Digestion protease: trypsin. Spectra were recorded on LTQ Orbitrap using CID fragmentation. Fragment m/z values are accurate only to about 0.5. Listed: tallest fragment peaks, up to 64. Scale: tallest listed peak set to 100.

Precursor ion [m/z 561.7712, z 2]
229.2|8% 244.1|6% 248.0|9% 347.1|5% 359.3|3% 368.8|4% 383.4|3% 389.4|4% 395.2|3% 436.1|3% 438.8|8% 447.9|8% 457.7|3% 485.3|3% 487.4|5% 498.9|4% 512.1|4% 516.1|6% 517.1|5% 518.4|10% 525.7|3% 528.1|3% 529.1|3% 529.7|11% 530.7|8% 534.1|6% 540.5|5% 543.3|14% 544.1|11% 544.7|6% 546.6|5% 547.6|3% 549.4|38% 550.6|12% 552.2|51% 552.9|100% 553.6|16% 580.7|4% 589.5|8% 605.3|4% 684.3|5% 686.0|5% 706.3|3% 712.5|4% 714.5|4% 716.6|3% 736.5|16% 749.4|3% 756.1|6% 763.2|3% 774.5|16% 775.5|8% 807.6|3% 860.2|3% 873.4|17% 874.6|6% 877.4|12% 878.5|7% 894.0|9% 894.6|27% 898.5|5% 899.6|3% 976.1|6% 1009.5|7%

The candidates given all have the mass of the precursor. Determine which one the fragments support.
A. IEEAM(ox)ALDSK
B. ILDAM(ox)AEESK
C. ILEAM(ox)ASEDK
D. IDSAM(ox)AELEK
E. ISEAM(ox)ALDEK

D
Number of matched b and y ions: 3 for A, 2 for B, 3 for C, 13 for D and 2 for E.

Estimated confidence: near certain
Ions assigned:
b2	229.2
a4	359.3
y3	389.4
y8-H2O++	438.8
y4	518.4
parent-H2O++	552.9
y5	589.5
b6	605.3
y6	736.5
y7	807.6
y8-NH3	877.4
y8-NH3 13C	878.5
y8	894.6
y9	1009.5